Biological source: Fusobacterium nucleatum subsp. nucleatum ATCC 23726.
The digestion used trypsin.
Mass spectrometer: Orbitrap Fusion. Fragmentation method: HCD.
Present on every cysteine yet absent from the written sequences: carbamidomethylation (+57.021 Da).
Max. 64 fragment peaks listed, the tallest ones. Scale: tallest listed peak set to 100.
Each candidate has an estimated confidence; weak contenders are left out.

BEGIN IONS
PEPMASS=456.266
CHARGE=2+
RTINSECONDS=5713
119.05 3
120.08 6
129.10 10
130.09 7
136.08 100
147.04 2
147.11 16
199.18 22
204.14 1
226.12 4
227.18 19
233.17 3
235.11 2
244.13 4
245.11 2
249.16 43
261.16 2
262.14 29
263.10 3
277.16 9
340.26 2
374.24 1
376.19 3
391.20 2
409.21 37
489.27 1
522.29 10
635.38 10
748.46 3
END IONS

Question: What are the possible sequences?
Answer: YLLIFDK
Reliability: confident, 99%

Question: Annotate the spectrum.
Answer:
| m/z | ion |
|---|---|
| 147.11 | y1 |
| 262.14 | y2 |
| 409.21 | y3 |
| 522.29 | y4 |
| 635.38 | y5 |
| 748.46 | y6 |
| 277.16 | b2 |
| 129.10 | y1-H2O |
| 130.09 | y1-NH3 |
| 244.13 | y2-H2O |
| 245.11 | y2-NH3 |
| 391.20 | y3-H2O |
| 249.16 | a2 |
| 199.18 | internal LL-CO |
| 227.18 | internal LL |
| 233.17 | internal IF-CO |
| 235.11 | internal FD-CO |
| 261.16 | internal IF |
| 263.10 | internal FD |
| 340.26 | internal LLI |
| 374.24 | internal LIF |
| 376.19 | internal IFD |
| 489.27 | internal LIFD |
| 120.08 | F immonium |
| 136.08 | Y immonium |